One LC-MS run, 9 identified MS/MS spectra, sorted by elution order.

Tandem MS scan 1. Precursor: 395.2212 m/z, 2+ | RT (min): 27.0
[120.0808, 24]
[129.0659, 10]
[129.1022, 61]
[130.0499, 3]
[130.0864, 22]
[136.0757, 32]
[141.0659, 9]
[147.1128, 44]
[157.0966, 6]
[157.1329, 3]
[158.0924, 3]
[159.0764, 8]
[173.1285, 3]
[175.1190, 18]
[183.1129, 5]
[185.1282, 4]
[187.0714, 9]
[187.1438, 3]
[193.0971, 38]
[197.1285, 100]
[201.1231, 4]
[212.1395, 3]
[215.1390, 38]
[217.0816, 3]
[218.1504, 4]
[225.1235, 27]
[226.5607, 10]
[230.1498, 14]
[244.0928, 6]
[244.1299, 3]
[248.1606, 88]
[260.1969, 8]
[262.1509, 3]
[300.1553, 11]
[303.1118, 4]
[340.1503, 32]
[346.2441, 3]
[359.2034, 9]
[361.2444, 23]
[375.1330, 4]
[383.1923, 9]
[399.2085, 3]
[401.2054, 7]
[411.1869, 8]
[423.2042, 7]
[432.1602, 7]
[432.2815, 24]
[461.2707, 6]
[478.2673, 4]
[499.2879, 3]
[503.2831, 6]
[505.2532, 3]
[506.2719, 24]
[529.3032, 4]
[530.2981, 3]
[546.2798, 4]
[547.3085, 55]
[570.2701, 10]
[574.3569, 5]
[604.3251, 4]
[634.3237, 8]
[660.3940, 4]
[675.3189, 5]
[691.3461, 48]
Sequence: ELDAITK
Reliability: secure
Mods: none
Formula: C34H60N8O13
Theoretical neutral mass: 788.4280 Da
Bonds covered: 6 of 6
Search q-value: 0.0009
Peak assignments:
m/z 129.1022: y_1-18
m/z 130.0864: y_1-17
m/z 147.1128: y_1
m/z 215.1390: a_2
m/z 225.1235: b_2-18
m/z 230.1498: y_2-18
m/z 248.1606: y_2
m/z 300.1553: int. LDA
m/z 340.1503: b_3-18
m/z 361.2444: y_3
m/z 401.2054: int. DAIT
m/z 411.1869: b_4-18
m/z 432.2815: y_4
m/z 529.3032: y_5-18
m/z 547.3085: y_5
m/z 660.3940: y_6

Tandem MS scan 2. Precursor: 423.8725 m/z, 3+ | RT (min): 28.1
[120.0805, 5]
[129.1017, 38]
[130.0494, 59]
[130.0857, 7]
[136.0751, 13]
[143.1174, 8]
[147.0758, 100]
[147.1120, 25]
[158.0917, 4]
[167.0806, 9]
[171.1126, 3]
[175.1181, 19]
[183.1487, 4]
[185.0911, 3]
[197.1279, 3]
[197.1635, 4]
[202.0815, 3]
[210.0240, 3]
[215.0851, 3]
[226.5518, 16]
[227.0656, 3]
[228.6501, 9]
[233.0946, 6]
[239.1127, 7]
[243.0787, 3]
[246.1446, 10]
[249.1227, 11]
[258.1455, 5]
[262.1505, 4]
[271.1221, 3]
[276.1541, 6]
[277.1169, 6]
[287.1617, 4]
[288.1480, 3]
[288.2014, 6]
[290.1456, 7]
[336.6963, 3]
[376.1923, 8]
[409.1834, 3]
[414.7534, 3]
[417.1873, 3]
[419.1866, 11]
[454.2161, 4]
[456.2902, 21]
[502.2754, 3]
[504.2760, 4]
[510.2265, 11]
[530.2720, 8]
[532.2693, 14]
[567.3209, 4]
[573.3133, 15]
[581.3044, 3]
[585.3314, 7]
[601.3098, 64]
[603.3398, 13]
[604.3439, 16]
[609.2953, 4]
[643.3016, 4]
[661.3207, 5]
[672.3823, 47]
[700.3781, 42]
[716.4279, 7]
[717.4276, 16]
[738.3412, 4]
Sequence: THGVDVEIEDR
Reliability: probable
Mods: none
Formula: C52H84N16O21
Theoretical neutral mass: 1268.5997 Da
Bonds covered: 7 of 10
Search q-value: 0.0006
Peak assignments:
m/z 158.0917: y_1-17
m/z 175.1181: y_1
m/z 239.1127: b_2
m/z 290.1456: y_2
m/z 419.1866: y_3
m/z 510.2265: b_5
m/z 532.2693: y_4
m/z 581.3044: a_6
m/z 609.2953: b_6
m/z 643.3016: y_5-18
m/z 738.3412: b_7

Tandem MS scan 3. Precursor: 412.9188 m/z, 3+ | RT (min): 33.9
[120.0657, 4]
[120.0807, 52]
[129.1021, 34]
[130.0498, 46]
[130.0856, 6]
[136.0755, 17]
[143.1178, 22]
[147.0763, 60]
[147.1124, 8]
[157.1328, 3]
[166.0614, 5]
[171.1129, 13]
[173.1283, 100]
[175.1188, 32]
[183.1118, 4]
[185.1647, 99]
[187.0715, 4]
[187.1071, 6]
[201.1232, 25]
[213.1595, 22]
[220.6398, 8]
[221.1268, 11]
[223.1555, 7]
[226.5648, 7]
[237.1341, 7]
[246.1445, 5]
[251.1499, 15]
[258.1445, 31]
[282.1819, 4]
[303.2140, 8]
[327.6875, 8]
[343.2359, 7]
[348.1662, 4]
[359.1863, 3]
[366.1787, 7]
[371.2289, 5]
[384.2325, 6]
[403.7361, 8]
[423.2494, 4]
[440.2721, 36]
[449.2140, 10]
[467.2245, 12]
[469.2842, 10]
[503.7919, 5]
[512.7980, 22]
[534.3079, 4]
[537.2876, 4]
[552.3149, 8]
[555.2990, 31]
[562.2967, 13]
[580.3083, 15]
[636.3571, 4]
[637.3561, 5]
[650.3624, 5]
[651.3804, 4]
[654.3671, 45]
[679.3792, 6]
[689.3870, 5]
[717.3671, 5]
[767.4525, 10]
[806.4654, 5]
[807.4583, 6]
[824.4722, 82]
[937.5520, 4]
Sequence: LVSLGLVDHKR
Reliability: secure
Mods: none
Formula: C55H97N17O15
Theoretical neutral mass: 1235.7350 Da
Bonds covered: 9 of 10
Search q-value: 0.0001
Peak assignments:
m/z 143.1178: int. LG-28
m/z 171.1129: int. LG
m/z 173.1283: int. SL-28
m/z 175.1188: y_1
m/z 183.1118: int. SL-18
m/z 185.1647: a_2
m/z 187.1071: int. VS
m/z 201.1232: int. SL
m/z 213.1595: b_2
m/z 220.6398: y_3(2+)
m/z 258.1445: int. SLG
m/z 282.1819: b_3-18
m/z 303.2140: y_2
m/z 327.6875: y_5(2+)
m/z 371.2289: int. SLGL
m/z 384.2325: y_6(2+)
m/z 403.7361: y_7-18(2+)
m/z 423.2494: y_3-17
m/z 440.2721: y_3
m/z 469.2842: y_8(2+)
m/z 503.7919: y_9-18(2+)
m/z 512.7980: y_9(2+)
m/z 537.2876: y_4-18
m/z 555.2990: y_4
m/z 636.3571: y_5-18
m/z 654.3671: y_5
m/z 767.4525: y_6
m/z 806.4654: y_7-18
m/z 824.4722: y_7
m/z 937.5520: y_8

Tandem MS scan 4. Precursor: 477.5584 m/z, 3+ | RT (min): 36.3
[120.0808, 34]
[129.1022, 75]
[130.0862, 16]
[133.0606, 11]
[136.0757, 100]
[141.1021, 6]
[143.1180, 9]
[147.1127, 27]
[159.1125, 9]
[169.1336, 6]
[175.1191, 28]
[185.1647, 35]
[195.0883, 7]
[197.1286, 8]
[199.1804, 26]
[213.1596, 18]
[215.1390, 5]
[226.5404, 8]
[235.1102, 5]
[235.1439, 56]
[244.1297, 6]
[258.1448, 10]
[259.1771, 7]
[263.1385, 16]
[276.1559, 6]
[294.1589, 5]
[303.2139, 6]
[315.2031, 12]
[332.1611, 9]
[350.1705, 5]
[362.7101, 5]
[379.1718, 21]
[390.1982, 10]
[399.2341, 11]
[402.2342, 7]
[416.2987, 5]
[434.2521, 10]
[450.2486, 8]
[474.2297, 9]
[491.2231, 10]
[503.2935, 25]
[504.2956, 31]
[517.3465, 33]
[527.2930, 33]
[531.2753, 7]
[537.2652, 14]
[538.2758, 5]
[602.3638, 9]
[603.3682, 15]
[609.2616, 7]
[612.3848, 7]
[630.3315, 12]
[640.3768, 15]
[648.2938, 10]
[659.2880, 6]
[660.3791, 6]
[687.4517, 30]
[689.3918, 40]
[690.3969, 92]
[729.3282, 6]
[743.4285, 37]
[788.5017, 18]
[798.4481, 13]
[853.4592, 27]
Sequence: IKDFM(+15.99)DQFNEK
Reliability: probable
Mods: oxidation on M5
Formula: C63H95N15O21S
Theoretical neutral mass: 1429.6548 Da
Bonds covered: 5 of 10
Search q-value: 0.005
Peak assignments:
m/z 120.0808: F immonium
m/z 129.1022: y_1-18
m/z 130.0862: y_1-17
m/z 147.1127: y_1
m/z 244.1297: b_4-17(2+)
m/z 258.1448: y_2-18
m/z 276.1559: y_2
m/z 390.1982: y_3
m/z 537.2652: y_4
m/z 648.2938: y_5-17
m/z 659.2880: y_10(2+)
Likely also present: RIEQLTGITIKR (3+, m/z 476.63): y_1 175.1191, y_2 303.2139, b_3 399.2341, y_3 416.2987, y_4 517.3465, b_4 527.2930, b_5 640.3768, y_6 687.4517, y_7 788.5017, b_7 798.4481

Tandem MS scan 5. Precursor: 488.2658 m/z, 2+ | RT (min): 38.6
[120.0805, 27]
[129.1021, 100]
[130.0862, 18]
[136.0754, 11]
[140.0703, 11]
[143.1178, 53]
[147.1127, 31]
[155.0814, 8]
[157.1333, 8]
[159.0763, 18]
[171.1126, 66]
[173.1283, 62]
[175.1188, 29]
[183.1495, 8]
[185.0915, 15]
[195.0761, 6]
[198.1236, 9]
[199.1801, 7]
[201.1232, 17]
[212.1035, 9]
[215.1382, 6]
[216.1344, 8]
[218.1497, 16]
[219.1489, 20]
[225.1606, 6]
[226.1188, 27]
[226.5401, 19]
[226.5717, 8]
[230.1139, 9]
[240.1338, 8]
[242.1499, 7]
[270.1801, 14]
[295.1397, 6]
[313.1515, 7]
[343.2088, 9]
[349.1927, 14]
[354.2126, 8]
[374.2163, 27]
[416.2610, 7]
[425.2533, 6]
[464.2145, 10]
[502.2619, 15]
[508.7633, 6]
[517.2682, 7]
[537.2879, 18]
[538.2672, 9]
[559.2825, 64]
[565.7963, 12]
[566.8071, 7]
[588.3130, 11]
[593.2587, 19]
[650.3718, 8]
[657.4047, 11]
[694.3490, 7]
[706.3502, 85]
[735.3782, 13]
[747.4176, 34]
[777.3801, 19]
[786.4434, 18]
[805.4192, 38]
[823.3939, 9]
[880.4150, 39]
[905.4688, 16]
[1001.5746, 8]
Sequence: AVVFGPTER
Reliability: secure
Mods: none
Formula: C44H70N12O13
Theoretical neutral mass: 974.5185 Da
Bonds covered: 5 of 8
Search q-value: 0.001
Peak assignments:
m/z 120.0805: F immonium
m/z 143.1178: a_2
m/z 171.1126: b_2
m/z 175.1188: y_1
m/z 270.1801: b_3
m/z 502.2619: y_4
m/z 559.2825: y_5
m/z 706.3502: y_6
m/z 805.4192: y_7
Likely also present: QTTPQKAIEDMAK (3+, m/z 487.58): y_1 147.1127, y_2 218.1497, b_2 230.1139, y_3 349.1927, y_4 464.2145, y_5 593.2587, y_7 777.3801, y_8 905.4688

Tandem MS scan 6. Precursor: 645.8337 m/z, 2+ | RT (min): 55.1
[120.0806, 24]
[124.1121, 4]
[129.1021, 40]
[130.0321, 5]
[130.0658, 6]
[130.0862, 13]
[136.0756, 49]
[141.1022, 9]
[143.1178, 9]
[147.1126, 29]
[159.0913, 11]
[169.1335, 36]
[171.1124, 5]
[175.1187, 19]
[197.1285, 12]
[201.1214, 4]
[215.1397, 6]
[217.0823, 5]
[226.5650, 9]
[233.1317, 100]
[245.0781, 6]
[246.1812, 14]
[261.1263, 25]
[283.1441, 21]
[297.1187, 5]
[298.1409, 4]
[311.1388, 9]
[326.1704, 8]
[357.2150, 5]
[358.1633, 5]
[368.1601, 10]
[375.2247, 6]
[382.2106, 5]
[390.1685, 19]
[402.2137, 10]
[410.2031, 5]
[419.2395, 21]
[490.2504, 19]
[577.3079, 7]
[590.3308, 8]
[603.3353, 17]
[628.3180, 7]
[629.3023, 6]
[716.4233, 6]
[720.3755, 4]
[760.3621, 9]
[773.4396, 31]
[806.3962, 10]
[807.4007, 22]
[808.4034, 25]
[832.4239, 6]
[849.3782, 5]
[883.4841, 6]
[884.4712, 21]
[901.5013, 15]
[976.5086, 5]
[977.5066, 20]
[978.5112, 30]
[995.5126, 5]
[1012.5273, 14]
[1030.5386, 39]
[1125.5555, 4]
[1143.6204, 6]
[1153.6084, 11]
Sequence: M(+15.99)IEQGLIDEVK
Reliability: secure
Mods: oxidation on M1
Formula: C55H95N13O20S
Theoretical neutral mass: 1289.6537 Da
Bonds covered: 10 of 10
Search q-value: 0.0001
Peak assignments:
m/z 129.1021: y_1-18
m/z 130.0862: y_1-17
m/z 143.1178: int. GL-28
m/z 147.1126: y_1
m/z 171.1124: int. GL
m/z 197.1285: b_2-64
m/z 217.0823: int. DE-28
m/z 233.1317: a_2
m/z 245.0781: int. DE
m/z 246.1812: y_2
m/z 261.1263: b_2
m/z 326.1704: b_3-64
m/z 357.2150: y_3-18
m/z 358.1633: int. IDE
m/z 375.2247: y_3
m/z 390.1685: b_3
m/z 490.2504: y_4
m/z 603.3353: y_5
m/z 716.4233: y_6
m/z 773.4396: y_7
m/z 883.4841: y_8-18
m/z 884.4712: y_8-17
m/z 901.5013: y_8
m/z 1012.5273: y_9-18
m/z 1030.5386: y_9
m/z 1143.6204: y_10

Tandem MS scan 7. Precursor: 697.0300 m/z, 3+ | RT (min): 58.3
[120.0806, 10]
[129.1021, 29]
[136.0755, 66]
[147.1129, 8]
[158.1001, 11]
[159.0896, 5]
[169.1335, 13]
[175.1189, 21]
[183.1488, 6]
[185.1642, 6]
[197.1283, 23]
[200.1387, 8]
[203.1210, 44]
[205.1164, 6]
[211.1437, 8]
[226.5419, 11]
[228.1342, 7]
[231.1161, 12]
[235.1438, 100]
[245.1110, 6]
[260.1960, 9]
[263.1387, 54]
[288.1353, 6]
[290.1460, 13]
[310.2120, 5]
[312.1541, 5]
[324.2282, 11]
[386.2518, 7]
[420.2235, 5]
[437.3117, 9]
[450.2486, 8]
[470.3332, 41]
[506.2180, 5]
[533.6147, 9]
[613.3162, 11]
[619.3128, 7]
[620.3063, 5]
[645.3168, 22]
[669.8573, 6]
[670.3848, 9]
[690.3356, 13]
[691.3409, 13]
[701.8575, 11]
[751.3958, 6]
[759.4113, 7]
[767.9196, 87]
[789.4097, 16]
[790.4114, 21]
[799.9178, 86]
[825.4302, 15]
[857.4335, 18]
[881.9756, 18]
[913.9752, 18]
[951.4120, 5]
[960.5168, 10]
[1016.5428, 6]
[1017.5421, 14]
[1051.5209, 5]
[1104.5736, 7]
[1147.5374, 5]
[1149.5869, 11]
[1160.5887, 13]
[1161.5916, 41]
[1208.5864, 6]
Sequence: YVIDPVIPENLRDDKM(+15.99)R
Reliability: secure
Mods: oxidation on M16
Formula: C91H149N25O29S
Theoretical neutral mass: 2088.0674 Da
Bonds covered: 8 of 16
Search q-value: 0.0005
Peak assignments:
m/z 136.0755: Y immonium
m/z 175.1189: y_1
m/z 235.1438: a_2
m/z 263.1387: b_2
m/z 310.2120: int. PVI
m/z 312.1541: int. DPV
m/z 386.2518: y_3-64
m/z 450.2486: y_3
m/z 613.3162: y_10-64(2+)
m/z 645.3168: y_10(2+)
m/z 669.8573: y_11-64(2+)
m/z 701.8575: y_11(2+)
m/z 751.3958: y_12(2+)
m/z 767.9196: y_13-64(2+)
m/z 799.9178: y_13(2+)
m/z 825.4302: y_14-64(2+)
m/z 857.4335: y_14(2+)
m/z 881.9756: y_15-64(2+)
m/z 913.9752: y_15(2+)

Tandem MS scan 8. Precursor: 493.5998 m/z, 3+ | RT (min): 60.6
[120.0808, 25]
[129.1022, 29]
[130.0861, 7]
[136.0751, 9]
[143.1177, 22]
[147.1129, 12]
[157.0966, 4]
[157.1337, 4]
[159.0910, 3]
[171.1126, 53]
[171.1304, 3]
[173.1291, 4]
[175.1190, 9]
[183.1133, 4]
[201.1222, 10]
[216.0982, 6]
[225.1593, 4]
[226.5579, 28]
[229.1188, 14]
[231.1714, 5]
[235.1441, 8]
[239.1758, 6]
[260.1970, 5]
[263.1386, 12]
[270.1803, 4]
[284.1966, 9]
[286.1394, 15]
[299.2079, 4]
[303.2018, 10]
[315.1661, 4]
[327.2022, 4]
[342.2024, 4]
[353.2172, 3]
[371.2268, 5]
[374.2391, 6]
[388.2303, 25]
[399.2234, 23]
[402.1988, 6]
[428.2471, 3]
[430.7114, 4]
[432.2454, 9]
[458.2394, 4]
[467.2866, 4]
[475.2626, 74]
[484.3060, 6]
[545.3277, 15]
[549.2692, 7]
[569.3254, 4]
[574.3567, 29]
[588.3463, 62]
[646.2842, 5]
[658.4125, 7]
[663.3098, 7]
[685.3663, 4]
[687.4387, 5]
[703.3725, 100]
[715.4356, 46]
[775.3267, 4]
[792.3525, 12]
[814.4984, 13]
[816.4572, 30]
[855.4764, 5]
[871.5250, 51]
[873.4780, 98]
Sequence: KSDAFNEIVTNLK
Reliability: probable
Mods: none
Formula: C65H107N17O22
Theoretical neutral mass: 1477.7777 Da
Bonds covered: 8 of 12
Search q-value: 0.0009
Peak assignments:
m/z 120.0808: F immonium
m/z 129.1022: y_1-18
m/z 130.0861: y_1-17
m/z 147.1129: y_1
m/z 260.1970: y_2
m/z 374.2391: y_3
m/z 402.1988: b_4
m/z 549.2692: b_5
m/z 574.3567: y_5
m/z 646.2842: b_6-17
m/z 663.3098: b_6
m/z 687.4387: y_6
m/z 775.3267: b_7-17
m/z 792.3525: b_7
Likely also present: IGVGIIEGVK (2+, m/z 492.81): b_2 171.1126, b_3 270.1803, y_3 303.2018, b_4 327.2022, y_4 432.2454, y_5 545.3277, y_6 658.4125, y_7 715.4356, y_8 814.4984, y_9 871.5250

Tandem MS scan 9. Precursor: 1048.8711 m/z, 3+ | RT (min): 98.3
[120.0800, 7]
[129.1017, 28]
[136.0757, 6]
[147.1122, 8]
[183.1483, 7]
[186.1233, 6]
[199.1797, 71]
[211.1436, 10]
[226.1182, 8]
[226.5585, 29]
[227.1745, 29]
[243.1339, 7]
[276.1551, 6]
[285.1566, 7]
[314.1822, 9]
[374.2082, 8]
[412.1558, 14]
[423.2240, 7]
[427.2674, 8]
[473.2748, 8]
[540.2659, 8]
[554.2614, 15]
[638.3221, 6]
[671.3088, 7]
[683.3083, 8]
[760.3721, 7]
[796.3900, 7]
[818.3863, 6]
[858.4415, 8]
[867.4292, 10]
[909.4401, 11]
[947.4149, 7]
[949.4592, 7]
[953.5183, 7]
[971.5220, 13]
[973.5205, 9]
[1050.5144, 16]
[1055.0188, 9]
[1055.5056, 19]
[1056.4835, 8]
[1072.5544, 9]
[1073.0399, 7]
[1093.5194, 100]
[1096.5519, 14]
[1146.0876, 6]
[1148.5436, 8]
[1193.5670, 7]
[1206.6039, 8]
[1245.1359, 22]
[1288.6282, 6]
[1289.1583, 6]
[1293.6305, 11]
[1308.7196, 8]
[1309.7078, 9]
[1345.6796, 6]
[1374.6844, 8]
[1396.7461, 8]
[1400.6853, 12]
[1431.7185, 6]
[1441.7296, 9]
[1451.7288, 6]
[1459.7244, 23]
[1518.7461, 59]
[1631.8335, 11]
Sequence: ILGGGGGGSPTFAQAGGKLPQSIPEALEMFEK
Reliability: secure
Mods: none
Formula: C140H222N36O44S
Theoretical neutral mass: 3143.5961 Da
Bonds covered: 17 of 31
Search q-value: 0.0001
Peak assignments:
m/z 120.0800: F immonium
m/z 129.1017: y_1-18
m/z 147.1122: y_1
m/z 183.1483: int. LP-28
m/z 186.1233: int. GK
m/z 199.1797: a_2
m/z 211.1436: int. LP
m/z 226.1182: int. PQ
m/z 227.1745: b_2
m/z 243.1339: int. LE
m/z 276.1551: y_2
m/z 285.1566: int. LGGG
m/z 314.1822: int. AGGK
m/z 423.2240: y_3
m/z 540.2659: int. PEALE
m/z 554.2614: y_4
m/z 638.3221: b_9-18
m/z 671.3088: int. PEALEM
m/z 683.3083: y_5
m/z 796.3900: y_6
m/z 867.4292: y_7
m/z 1072.5544: b_13
m/z 1093.5194: y_9
m/z 1146.0876: y_21(2+)
m/z 1206.6039: y_10
m/z 1245.1359: y_23(2+)
m/z 1293.6305: y_11
m/z 1345.6796: y_26(2+)
m/z 1459.7244: y_30(2+)
m/z 1518.7461: y_13
m/z 1631.8335: y_14

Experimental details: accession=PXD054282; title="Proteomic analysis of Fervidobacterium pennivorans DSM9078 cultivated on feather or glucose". The biological material was derived from Fervidobacterium pennivorans DSM 9078. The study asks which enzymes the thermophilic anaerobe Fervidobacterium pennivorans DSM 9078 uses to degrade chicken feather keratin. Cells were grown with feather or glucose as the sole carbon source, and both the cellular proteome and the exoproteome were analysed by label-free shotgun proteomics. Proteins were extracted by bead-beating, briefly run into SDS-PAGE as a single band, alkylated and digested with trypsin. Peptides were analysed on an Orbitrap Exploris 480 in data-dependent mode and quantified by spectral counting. Conditions of this sample: strain: DSM 9078; genome: CP003260. Digestion was done with trypsin. The instrument in this experiment was Orbitrap Exploris 480.